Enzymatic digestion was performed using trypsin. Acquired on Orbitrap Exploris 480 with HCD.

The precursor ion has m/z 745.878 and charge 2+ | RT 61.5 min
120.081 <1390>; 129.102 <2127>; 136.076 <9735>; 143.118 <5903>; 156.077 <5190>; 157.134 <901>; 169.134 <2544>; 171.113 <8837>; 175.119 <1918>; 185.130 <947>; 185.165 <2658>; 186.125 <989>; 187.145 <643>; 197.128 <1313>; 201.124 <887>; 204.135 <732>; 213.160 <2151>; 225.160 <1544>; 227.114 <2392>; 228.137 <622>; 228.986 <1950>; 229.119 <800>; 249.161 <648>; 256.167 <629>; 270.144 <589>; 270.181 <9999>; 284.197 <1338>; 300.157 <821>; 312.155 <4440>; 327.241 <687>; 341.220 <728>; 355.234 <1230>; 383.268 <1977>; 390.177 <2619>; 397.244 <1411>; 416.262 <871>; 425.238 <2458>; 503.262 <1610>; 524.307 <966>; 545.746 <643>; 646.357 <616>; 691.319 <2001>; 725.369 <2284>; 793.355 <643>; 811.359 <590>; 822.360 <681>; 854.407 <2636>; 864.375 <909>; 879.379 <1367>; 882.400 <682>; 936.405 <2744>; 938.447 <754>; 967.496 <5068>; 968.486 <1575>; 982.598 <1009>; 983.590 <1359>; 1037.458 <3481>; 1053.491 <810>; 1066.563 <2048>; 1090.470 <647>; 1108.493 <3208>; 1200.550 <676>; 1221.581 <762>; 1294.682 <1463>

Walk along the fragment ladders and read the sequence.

Given a precursor m/z of 745.878 and a charge of 2+, the neutral mass equals 1489.741 Da.

Take water plus a proton (19.018) as the start and read the y series from the C-terminus:
y1 156.077: +137.059 = H
y2 227.114: +71.037 = A
y3 390.177: +163.063 = Y
y4 503.262: +113.085 = L/I
y6 691.319: +188.057 = tentatively G + M, order unknown
y7 822.360: +131.041 = M
y8 879.379: +57.019 = G
y9 936.405: +57.026 = G
y10 1037.458: +101.053 = T
y11 1108.493: +71.035 = A
y12 1221.581: +113.088 = L/I
From the last y ion to the intact peptide (MH+): 269.17 = tentatively L/I + R, order unknown

Stepping through the b ions from the N-terminus, beginning from a proton (1.007):
b2 171.113: +170.106 = tentatively A + V, or G + L/I, order unknown
b3 270.181: +99.068 = V
b4 383.268: +113.087 = L/I

The steps fix (170.106 Da)VLATGGM(188.057 Da)LYAH, where a mass stands for residues that they leave open. Leu and Ile weigh the same, so both are written L.

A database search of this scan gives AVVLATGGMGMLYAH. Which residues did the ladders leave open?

Gap 170.106 -> AV (170.106)
Gap 188.057 -> GM (188.062)
Calculated mass 1489.742 Da; observed 1489.741 Da.

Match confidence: confident, 99%
Fragment assignments: 136.076 -> Y immonium; 143.118 -> a2; 156.077 -> y1; 157.134 -> internal LA-28; 171.113 -> b2; 185.130 -> internal LA; 185.165 -> internal VL-28; 213.160 -> internal VL; 227.114 -> y2; 270.181 -> b3; 284.197 -> internal VLA; 383.268 -> b4; 390.177 -> y3; 503.262 -> y4; 545.746 -> y11-18^2; 691.319 -> y6; 822.360 -> y7; 879.379 -> y8; 936.405 -> y9; 1037.458 -> y10; 1090.470 -> y11-18; 1108.493 -> y11; 1221.581 -> y12